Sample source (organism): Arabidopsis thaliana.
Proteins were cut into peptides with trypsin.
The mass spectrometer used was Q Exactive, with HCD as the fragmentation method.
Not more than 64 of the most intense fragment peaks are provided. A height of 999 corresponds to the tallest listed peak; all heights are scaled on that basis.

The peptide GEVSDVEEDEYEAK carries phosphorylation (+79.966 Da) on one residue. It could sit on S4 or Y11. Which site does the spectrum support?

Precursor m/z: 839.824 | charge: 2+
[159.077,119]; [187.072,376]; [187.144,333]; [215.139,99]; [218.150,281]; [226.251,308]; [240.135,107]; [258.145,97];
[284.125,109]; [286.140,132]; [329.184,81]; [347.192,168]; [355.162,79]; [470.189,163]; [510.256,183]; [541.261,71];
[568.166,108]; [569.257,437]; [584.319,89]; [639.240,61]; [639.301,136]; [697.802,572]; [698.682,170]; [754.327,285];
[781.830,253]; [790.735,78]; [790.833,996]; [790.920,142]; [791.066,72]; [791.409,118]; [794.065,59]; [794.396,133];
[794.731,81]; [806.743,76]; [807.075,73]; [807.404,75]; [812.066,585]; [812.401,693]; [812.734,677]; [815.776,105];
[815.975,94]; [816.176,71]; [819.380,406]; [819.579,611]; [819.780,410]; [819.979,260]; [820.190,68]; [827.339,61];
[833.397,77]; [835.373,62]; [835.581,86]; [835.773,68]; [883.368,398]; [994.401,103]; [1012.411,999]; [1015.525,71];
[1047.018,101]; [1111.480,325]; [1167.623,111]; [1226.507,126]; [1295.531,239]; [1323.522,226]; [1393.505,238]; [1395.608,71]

The peptide is GEVS(+79.97)DVEEDEYEAK, with the modification on S4. Checked against y7 at 883.368, y8 at 1012.411 and y9 at 1111.480: S4 fits, no fit for Y11.

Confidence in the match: 0.99
Annotation: 1012.41 y8 | 790.83 precursor-H3PO4(2+) | 697.80 y12-H3PO4(2+) | 569.26 b6-H3PO4 | 883.37 y7 | 187.07 b2 | 1111.48 y9 | 754.33 y6 | 218.15 y2 | 1295.53 y11-H3PO4 | 1393.51 y11 | 510.26 y4 | 347.19 y3 | 470.19 b5-H3PO4 | 639.30 y5 | 286.14 b3 | 1226.51 y10 | 159.08 a2 | 568.17 b5 | 994.40 y8-H2O | 258.15 a3 | 329.18 y3-H2O | 355.16 b4-H3PO4 | 827.34 b8-H3PO4